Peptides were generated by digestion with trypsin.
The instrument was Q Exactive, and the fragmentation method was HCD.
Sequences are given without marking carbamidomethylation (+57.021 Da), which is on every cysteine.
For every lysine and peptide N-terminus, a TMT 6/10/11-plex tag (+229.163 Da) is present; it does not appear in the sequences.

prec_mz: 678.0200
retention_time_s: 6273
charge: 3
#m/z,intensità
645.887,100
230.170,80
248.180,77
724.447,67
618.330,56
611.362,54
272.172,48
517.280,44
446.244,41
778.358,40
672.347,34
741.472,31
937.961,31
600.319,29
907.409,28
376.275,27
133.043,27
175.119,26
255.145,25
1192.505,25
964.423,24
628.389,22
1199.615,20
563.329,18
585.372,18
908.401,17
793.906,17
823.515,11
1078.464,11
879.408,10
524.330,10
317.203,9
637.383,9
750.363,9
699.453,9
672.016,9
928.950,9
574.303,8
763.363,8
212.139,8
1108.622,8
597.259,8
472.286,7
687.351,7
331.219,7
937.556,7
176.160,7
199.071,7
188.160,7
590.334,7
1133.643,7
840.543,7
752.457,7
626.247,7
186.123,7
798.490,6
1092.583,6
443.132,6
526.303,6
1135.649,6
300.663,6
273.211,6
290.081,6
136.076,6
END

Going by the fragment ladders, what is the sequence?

The neutral mass of the precursor (m/z 678.0200, 3+) is 2031.038 Da.

Take water plus a proton (19.018) as the start and read the y series from the C-terminus:
y1 175.119: +156.101 = R
y2 272.172: +97.053 = P
y(n) 628.389: +356.217 = a gap (residues unknown)
y(n) 741.472: +113.083 = L/I
y(n) 840.543: +99.071 = V
Subtracting the last y ion from MH+: 1191.50 = a gap (residues unknown)

Reading the b ions from the N-terminus, with a proton (1.007) as the start:
b1 317.203: +316.196 = S with the terminal +229.16
b2 446.244: +129.041 = E
b3 517.280: +71.036 = A
b4 618.330: +101.050 = T
b5 778.358: +160.028 = C(+57.02)
b6 907.409: +129.051 = E
b7 964.423: +57.014 = G
b8 1078.464: +114.041 = N
b9 1192.505: +114.041 = N

What the steps support is SEATCEGNNVL{356.217}PR; they leave the rest open. Any L could be I.

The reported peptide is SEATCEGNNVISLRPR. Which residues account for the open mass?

356.217 = SLR (calculated 356.217)
Whole peptide: calculated 2031.037 Da, measured 2031.038.

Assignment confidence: 99%
Interpreted peaks: 133.043 = Imm-C(cam); 175.119 = y1; 230.170 = whole tag; 255.145 = y2-17; 272.172 = y2; 290.081 = CE internal; 317.203 = b1; 446.244 = b2; 517.280 = b3; 524.330 = y4-17; 526.303 = y9-17(2+); 563.329 = y10(2+); 590.334 = a4; 600.319 = b4-18; 611.362 = y5-17; 618.330 = b4; 628.389 = y5; 672.016 = precursor-18(3+); 672.347 = precursor-17(3+); 724.447 = y6-17; 741.472 = y6; 750.363 = a5; 778.358 = b5; 793.906 = y14(2+); 823.515 = y7-17; 840.543 = y7; 879.408 = a6; 907.409 = b6; 937.556 = y8-17; 964.423 = b7; 1078.464 = b8; 1108.622 = y10-17; 1192.505 = b9